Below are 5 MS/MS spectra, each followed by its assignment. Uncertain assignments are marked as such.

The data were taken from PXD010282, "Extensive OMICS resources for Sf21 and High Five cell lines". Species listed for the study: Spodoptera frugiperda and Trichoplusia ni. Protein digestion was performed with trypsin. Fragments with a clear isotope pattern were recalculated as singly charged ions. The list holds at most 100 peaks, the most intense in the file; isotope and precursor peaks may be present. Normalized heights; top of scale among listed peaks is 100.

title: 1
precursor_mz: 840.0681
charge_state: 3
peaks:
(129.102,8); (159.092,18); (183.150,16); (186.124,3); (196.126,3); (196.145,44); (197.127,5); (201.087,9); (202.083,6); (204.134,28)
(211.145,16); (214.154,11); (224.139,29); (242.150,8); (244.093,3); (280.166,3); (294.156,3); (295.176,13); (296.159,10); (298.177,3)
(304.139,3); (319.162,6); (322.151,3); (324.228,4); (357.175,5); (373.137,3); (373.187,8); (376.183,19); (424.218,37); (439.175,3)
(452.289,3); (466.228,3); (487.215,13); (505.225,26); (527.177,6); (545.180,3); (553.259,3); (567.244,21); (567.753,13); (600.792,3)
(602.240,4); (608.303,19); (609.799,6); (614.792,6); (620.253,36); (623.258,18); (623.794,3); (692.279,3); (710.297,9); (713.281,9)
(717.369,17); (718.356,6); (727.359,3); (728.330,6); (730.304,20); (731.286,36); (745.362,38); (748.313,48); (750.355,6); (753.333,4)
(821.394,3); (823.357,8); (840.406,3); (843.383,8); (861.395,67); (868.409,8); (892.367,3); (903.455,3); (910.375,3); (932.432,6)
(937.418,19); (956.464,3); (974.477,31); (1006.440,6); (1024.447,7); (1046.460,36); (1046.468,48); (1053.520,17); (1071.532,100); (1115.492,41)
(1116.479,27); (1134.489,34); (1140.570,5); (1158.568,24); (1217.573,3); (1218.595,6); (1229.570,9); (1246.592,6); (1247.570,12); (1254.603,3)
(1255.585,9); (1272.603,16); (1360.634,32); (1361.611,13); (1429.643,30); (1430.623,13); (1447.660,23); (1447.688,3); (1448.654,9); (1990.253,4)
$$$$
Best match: QLAE[Dehydrated]PSHWDSLNSPLIQDEGDGK (low, 55%); or QLAEPS[Dehydrated]HWDSLNSPLIQDEGDGK (very low, 25%); or QLAEPSHWD[Dehydrated]SLNSPLIQDEGDGK (very low, 5%)
Assignments for the first candidate: 1071.53 -> y10; 861.40 -> y8; 1046.47 -> b9; 748.31 -> y7; 1115.49 -> b10-H2O; 745.36 -> b7; 424.22 -> b4; 731.29 -> y7-NH3; 620.25 -> y6; 1360.63 -> b12; 974.48 -> y9; 1429.64 -> b13-H2O; 224.14 -> b2-H2O; 204.13 -> y2; 1116.48 -> b10-NH3; 505.23 -> y5; 1158.57 -> y11; 1447.66 -> b13; 730.30 -> y7-H2O; 376.18 -> y4; 608.30 -> b6; 623.26 -> internal PSHWD; 159.09 -> immonium W; 717.37 -> a7; 1053.52 -> y10-H2O; 211.15 -> internal PL; 183.15 -> internal PL-CO; 1272.60 -> y12; 487.22 -> y5-H2O; 1430.62 -> b13-NH3; 295.18 -> b3-H2O; 214.15 -> a2; 296.16 -> b3-NH3; 1229.57 -> b11-NH3; 1448.65 -> b13 13C; 1255.59 -> y12-NH3; 242.15 -> b2; 129.10 -> y1-H2O; 373.19 -> b7^2; 843.38 -> y8-H2O; 1218.60 -> a11; 614.79 -> b11-H2O^2; 319.16 -> y3; 728.33 -> b7-NH3; 202.08 -> internal NS; 1246.59 -> b11; 357.18 -> internal IQD; 324.23 -> internal PLI; 602.24 -> y6-H2O; 186.12 -> y2-H2O; 322.15 -> internal PSH; 727.36 -> b7-H2O; 373.14 -> internal QDE; 623.79 -> b11^2; 439.18 -> internal HWD; 304.14 -> internal PSH-H2O; 280.17 -> internal SPL-H2O; 298.18 -> internal SPL; 452.29 -> internal PLIQ; 956.46 -> y9-H2O; 466.23 -> b8^2; 1254.60 -> y12-H2O; 244.09 -> internal QD

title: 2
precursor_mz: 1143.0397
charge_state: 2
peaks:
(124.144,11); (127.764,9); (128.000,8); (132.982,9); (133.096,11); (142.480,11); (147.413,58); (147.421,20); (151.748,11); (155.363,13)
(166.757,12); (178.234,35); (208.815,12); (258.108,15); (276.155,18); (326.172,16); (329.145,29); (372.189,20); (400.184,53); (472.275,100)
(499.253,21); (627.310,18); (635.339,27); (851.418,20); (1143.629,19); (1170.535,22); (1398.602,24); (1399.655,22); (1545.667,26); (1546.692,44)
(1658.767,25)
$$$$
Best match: AAADAVQIFGGNGFN[Deamidated]TDYPVEK (high, 85%); or AAADAVQIFGGN[Deamidated]GFNTDYPVEK (very low, 10%)
Modifications: deamidation on N15; Error: +0.0 ppm
Assignments for the first candidate: 472.28 -> y4; 400.18 -> b5; 329.15 -> b4; 635.34 -> y5; 1545.67 -> y14; 1658.77 -> y15; 1398.60 -> y13; 1170.54 -> y10; 499.25 -> b6; 851.42 -> y7; 372.19 -> a5; 627.31 -> b7; 276.16 -> y2; 326.17 -> internal PVE; 258.11 -> internal AAD

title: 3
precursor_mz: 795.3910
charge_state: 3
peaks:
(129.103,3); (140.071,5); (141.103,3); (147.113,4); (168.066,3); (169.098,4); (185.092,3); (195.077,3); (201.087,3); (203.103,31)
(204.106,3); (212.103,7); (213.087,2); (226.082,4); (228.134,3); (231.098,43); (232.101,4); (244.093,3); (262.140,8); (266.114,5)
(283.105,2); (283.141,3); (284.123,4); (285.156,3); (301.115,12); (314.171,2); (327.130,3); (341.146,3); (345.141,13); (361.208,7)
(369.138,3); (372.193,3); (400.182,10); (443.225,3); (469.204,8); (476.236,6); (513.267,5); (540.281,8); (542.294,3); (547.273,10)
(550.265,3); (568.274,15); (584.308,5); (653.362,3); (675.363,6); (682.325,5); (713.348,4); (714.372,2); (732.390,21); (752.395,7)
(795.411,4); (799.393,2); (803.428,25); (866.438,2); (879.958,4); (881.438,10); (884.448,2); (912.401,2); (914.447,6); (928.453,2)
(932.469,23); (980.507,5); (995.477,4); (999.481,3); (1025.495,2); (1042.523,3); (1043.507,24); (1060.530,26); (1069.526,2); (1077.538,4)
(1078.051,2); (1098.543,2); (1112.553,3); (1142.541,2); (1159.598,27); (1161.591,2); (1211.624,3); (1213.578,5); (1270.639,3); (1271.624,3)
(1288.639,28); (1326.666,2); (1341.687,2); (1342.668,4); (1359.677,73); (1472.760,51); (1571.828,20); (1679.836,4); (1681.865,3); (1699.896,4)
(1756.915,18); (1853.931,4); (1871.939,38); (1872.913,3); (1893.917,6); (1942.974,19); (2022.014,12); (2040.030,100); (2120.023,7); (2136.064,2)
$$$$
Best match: TENPAN[Deamidated]GQVIAEVQEAGKADVDK (high, 95%)
Modifications: deamidation on N6; Error: +0.4 ppm
Assignments: 2040.03 -> y20; 1359.68 -> y13; 1472.76 -> y14; 231.10 -> b2; 1871.94 -> y18; 203.10 -> a2; 1288.64 -> y12; 1159.60 -> y11; 1060.53 -> y10; 803.43 -> y8; 1043.51 -> y10-NH3; 932.47 -> y9; 732.39 -> y7; 1571.83 -> y15; 1942.97 -> y19; 1756.92 -> y17; 568.27 -> internal PAN[Deamidated]GQV; 345.14 -> b3; 2022.01 -> y20-H2O; 301.12 -> internal N[Deamidated]GQ; 547.27 -> y5; 400.18 -> internal N[Deamidated]GQV; 469.20 -> internal PAN[Deamidated]GQ; 262.14 -> y2; 361.21 -> y3; 212.10 -> internal NP; 476.24 -> y4; 675.36 -> y6; 1699.90 -> y16; 169.10 -> internal PA; 1853.93 -> y18-H2O; 284.12 -> internal PAN[Deamidated]; 147.11 -> y1; 232.10 -> b2 13C; 1077.54 -> y21^2; 226.08 -> internal EN-H2O; 244.09 -> internal EN; 141.10 -> internal PA-CO; 1270.64 -> y12-H2O; 201.09 -> internal AE; 1042.52 -> y10-H2O; 228.13 -> internal QV; 283.14 -> internal NPA; 129.10 -> y1-H2O; 327.13 -> b3-H2O; 341.15 -> internal ENP; 1681.87 -> y16-H2O; 285.16 -> internal GQV; 1271.62 -> y12-NH3; 204.11 -> a2 13C; 1025.50 -> b10; 314.17 -> internal IAE; 213.09 -> b2-H2O; 2136.06 -> y21-H2O; 912.40 -> b9

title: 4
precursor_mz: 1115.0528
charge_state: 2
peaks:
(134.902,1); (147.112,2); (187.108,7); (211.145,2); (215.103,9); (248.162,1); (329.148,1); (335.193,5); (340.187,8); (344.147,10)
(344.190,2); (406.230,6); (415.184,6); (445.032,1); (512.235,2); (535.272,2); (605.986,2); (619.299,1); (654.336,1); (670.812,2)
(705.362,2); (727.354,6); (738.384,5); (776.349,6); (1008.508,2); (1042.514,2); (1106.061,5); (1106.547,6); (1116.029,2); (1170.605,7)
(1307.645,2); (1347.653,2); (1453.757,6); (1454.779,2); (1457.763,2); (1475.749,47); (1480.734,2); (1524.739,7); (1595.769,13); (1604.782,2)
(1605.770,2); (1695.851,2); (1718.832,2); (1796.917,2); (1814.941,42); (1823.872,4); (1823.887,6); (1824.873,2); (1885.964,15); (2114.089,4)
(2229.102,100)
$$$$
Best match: not identified

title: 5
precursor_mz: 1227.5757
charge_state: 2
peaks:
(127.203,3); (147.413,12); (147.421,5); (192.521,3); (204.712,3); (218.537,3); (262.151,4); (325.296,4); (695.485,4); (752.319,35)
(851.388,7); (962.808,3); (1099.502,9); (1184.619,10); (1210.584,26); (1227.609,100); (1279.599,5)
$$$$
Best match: TIAM[Oxidation]QNTN[Deamidated]GNIVTEVVPYDDSR (low, 40%); or TIAM[Oxidation]QN[Deamidated]TNGNIVTEVVPYDDSR (very low, 10%); or TIAM[Oxidation]QNTNGN[Deamidated]IVTEVVPYDDSR (very low, 5%)
Assignments for the first candidate: 752.32 -> y6; 851.39 -> y7; 1279.60 -> y11; 262.15 -> y2